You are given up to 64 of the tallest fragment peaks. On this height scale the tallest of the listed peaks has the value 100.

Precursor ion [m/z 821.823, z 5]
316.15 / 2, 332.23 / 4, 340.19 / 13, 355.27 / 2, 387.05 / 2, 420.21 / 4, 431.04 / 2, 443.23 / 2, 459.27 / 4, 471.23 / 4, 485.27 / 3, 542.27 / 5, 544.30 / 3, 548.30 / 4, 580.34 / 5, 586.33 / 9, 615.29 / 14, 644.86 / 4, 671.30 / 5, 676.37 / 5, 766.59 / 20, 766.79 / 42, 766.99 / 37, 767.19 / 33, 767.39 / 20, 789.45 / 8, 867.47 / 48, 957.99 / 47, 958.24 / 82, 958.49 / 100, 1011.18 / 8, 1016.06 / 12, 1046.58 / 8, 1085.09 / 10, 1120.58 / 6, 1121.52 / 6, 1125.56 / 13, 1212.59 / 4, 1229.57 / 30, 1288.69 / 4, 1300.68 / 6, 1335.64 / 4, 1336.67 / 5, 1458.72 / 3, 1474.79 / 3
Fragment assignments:
y4 420.21
y5 +K 548.30
y6 +Q 676.37
y7 +I 789.45
y8++ +K 459.27
y9 +E 1046.58
y10++ +I 580.34
y11 +E 1288.69
y11++ 644.86
y13 +SV 1474.79
y18++ 1016.06
y23++ 1300.68
y23+++ 867.47
y34^5 766.59
y34^5 isotope 766.79
y34^5 2nd isotope 766.99
y34^5 3rd isotope 767.19
Shortlist:
  YLPELMAEKDSLDPSFTHAMQLLSVEIEKIQKGESK - fairly high, 90%
Calculated mass: 4104.0799 Da | Backbone bonds with an ion: 12 of 35 | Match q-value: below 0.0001 | Source protein: KH domain-containing, RNA-binding, signal transduction-associated protein 1 (Khdrbs1, Q60749) | Organism: Mus musculus | Measured neutral mass: 4104.079 Da | Order not fixed by the main ion series: Y1-L2, P3-D13, P14-H18, A19-L23, S24-V25, G33-K36

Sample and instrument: The sample was sourced from Mus musculus. Experimental condition: material: nuclear extract; extract: GFP-trap immunoprecipitate. Digestion enzyme: trypsin. Tandem mass spectra were obtained on Q Exactive HF-X by means of HCD fragmentation.